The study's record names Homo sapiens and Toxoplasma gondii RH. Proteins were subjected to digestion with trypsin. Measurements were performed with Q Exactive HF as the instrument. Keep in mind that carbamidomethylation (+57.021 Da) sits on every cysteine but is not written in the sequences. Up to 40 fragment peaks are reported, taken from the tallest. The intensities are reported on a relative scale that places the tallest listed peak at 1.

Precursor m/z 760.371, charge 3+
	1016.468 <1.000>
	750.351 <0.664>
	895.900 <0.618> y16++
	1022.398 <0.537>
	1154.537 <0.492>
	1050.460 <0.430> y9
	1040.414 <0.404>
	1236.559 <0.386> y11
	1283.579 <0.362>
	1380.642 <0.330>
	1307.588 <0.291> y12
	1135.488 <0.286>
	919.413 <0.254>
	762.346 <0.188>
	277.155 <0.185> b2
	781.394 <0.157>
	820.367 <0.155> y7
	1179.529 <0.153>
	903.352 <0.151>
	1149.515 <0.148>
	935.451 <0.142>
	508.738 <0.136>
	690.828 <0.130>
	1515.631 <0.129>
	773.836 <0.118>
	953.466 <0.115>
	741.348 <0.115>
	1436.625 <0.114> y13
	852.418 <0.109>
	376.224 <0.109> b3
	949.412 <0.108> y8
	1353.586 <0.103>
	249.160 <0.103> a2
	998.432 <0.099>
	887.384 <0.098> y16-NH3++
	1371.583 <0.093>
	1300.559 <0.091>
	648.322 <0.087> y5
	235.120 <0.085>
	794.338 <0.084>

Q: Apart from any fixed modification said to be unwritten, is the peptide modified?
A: No reportable modification.

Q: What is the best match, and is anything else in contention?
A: LYVIPEQEASVTEGDKEDEK
Confidence: 99%

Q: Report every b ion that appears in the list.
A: b2 and b3.

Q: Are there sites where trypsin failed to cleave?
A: Yes; the enzyme missed 1, after K16.